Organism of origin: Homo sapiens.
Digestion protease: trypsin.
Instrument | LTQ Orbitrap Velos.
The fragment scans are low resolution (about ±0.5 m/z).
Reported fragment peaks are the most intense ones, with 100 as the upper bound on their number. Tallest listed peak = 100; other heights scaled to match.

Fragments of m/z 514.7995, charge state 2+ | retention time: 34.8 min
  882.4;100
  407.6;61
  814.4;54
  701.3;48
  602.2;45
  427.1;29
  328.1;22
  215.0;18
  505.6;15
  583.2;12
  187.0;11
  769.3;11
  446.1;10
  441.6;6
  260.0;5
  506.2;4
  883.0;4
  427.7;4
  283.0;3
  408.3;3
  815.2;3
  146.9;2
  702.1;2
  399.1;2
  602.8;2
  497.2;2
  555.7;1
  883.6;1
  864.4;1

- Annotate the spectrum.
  [(146.9, "y1"), (187.0, "a2"), (215.0, "b2"), (260.0, "y2"), (328.1, "b3"), (399.1, "a4"), (407.6, "y6(2+)"), (427.1, "b4"), (441.6, "b7(2+)"), (446.1, "y3"), (505.6, "p-18(2+)"), (583.2, "b5"), (602.2, "y4"), (701.3, "y5"), (702.1, "y5 isotope"), (769.3, "b6"), (814.4, "y6"), (864.4, "b7-18"), (882.4, "b7")]

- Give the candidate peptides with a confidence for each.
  {"DVLVRWLQ": 0.99}

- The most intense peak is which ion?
  The signal at m/z 882.4 corresponds to b7, namely the first 7 residues (DVLVRWL), charge 1+.

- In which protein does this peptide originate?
  Immunoglobulin alpha-2 heavy chain (P0DOX2), residues 361 to 368 (shared; other genes: 2).

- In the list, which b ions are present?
  b2, b3, b4, b5, b6 and b7.